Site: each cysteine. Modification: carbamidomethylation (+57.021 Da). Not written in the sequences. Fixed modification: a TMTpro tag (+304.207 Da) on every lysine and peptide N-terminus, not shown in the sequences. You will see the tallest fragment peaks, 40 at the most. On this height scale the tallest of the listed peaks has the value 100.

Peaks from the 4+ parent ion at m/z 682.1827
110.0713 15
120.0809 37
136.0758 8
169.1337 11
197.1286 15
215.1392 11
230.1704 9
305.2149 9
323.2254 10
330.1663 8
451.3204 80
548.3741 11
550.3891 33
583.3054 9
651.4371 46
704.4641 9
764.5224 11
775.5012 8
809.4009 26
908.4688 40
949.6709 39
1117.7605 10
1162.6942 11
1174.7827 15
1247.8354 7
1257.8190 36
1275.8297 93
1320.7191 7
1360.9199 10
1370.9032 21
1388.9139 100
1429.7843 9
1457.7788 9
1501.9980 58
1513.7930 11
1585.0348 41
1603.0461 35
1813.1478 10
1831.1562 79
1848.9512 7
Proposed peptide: VKIPAGTILTLDMLTVK
Match probability: 99%
Modifications: only the fixed ones
Elemental formula: C107[13C]21H224N22[15N]6O32S
Observed mass: 2724.702 Da
Identified fragments:
  197.1286 TI-H2O internal
  215.1392 TI internal
  305.2149 intact tag
  330.1663 TLD internal
  451.3204 y1
  550.3891 y2
  651.4371 y3
  764.5224 y4
  949.6709 b3
  1117.7605 b5
  1174.7827 b6
  1247.8354 a7
  1257.8190 b7-H2O
  1275.8297 b7
  1360.9199 a8
  1370.9032 b8-H2O
  1388.9139 b8
  1501.9980 b9
  1585.0348 b10-H2O
  1603.0461 b10
  1813.1478 b12-H2O
  1831.1562 b12

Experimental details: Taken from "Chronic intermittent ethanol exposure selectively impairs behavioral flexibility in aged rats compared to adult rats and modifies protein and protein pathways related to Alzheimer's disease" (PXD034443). The biological material was derived from Rattus norvegicus. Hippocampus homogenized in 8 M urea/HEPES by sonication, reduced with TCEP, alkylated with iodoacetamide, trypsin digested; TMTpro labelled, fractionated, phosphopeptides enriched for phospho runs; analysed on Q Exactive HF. Recorded for this sample: material: hippocampus; time: young adult (8 weeks old at start); tmt mix: ethanol gavage and water gavage rats; fraction: 2. The proteins were cleaved with trypsin. Source instrument: Q Exactive HF.